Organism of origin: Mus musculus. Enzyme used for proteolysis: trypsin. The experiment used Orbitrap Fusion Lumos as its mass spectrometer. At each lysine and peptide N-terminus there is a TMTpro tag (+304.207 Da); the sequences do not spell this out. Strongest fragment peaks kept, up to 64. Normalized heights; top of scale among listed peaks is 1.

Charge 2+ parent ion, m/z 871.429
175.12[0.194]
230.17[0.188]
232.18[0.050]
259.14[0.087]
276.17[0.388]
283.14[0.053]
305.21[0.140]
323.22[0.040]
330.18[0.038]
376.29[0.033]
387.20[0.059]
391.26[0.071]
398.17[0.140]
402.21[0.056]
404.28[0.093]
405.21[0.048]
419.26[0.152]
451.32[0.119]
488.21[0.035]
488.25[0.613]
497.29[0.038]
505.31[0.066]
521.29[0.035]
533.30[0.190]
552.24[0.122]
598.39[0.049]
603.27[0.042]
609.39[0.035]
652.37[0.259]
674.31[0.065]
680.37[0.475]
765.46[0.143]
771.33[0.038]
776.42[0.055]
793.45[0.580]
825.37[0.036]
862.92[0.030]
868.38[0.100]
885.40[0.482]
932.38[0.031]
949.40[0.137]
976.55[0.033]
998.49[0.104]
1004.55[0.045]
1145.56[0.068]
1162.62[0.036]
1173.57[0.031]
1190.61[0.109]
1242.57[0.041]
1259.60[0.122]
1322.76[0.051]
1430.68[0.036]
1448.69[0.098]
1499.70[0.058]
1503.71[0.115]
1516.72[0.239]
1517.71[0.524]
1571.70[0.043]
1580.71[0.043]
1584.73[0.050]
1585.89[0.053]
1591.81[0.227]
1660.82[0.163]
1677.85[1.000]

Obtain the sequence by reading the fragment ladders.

Neutral precursor mass: 1740.843 Da, from m/z 871.429 at charge 2+.

For the y series, read from the C-terminus and start from water plus a proton (19.018):
y1 175.12: +156.10 = R
y2 276.17: +101.05 = T
y3 405.21: +129.04 = E
y4 552.24: +147.03 = M(+15.99)
y 949.40: +397.16 = an open gap
From the final y ion to the whole peptide (MH+): 792.45 = an open gap

b series (read from the N-terminus; start 1.007, a proton):
b1 419.26: +418.25 = N with the terminal +304.21
b2 533.30: +114.04 = N
b3 680.37: +147.07 = F
b4 793.45: +113.08 = L/I
b6 1004.55: +211.10 = a gap that could be N + P
b 1190.61: +186.06 = a gap that could be W, or A + D, or E + G

That gives NNFL(211.10 Da)(186.06 Da)M[Oxidation]ETR; these steps do not settle the rest. Leu and Ile weigh the same, so both are written L.

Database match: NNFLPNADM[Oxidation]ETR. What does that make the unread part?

211.10: PN, 211.096 by calculation
186.06: AD, 186.064 by calculation
Total: 1740.843 Da calculated, 1740.843 Da from the precursor.

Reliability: 99%
Fragment ions:
  488.25 y4-64
  793.45 b4
  885.40 y8-64
  680.37 b3
  276.17 y2
  652.37 a3
  175.12 y1
  533.30 b2
  419.26 b1
  765.46 a4
  398.17 PNAD internal
  305.21 tag ion
  949.40 y8
  1259.60 y11-64
  552.24 y4
  1190.61 b8
  998.49 y9-64
  1448.69 b10-18
  259.14 y2-17
  391.26 a1
  1145.56 y10-64
  505.31 a2
  674.31 y6-64
  387.20 y3-18
  776.42 b4-17
  283.14 PNA internal
  405.21 y3
  1004.55 b6
  603.27 y5-64
  1162.62 a8
  976.55 a6
  932.38 y8-17
  862.92 p-17^2+